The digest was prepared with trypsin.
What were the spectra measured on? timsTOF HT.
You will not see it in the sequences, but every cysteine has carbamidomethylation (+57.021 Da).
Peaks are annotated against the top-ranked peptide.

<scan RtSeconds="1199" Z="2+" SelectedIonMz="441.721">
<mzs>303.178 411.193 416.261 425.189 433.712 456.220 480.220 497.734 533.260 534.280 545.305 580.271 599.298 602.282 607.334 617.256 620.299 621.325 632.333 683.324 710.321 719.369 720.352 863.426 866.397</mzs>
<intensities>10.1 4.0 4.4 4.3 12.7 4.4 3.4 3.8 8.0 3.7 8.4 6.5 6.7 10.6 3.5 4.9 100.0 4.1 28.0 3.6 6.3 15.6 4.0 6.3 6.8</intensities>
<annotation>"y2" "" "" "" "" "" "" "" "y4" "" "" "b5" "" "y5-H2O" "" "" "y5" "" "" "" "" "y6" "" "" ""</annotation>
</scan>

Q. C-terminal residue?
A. That is arginine (R).

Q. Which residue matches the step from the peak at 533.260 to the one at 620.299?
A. The gap is 87.039, which matches serine (S), residue mass 87.032.

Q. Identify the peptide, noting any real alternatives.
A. YVSTEQR - 0.95

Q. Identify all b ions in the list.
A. b5.

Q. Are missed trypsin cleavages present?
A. No.

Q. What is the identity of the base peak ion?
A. m/z 620.299, ion y5, the last 5 residues (STEQR), charge 1+.